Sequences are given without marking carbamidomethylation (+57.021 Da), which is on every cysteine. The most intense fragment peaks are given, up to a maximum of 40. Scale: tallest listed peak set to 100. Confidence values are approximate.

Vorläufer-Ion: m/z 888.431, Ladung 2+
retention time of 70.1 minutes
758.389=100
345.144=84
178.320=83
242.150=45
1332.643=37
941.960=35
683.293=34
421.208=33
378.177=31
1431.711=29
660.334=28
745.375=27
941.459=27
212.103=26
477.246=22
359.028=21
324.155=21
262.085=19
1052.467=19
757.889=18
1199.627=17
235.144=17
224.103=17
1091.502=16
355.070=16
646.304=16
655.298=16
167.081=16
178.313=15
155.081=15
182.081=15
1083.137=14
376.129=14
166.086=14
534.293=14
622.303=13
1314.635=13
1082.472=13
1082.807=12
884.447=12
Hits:
1) LQMNSLKTEDTAVYY: very likely, 90%
Modifications: none; Elemental formula: C78H122N18O27S; Calculated mass: 1774.8448 Da; Share of listed intensity explained: 23%; Bond coverage: 4 of 14; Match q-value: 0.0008; Measured neutral mass: 1774.847 Da; Order taken from the database: L1-Q2, M3-A12
Ions assigned:
m/z 182.081: y1
m/z 242.150: b2
m/z 345.144: y2
m/z 622.303: b11-H2O 2+
m/z 1314.635: b12-H2O
m/z 1332.643: b12
m/z 1431.711: b13

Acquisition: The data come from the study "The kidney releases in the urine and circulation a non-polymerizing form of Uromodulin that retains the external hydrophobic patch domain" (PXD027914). In terms of species, the sample is from Homo sapiens. Recorded for this sample: method: Orbitrap Fusion Lumos, chymotrypsin digest, EThcD. The sample was digested using chymotrypsin. Spectra were acquired by HCD fragmentation.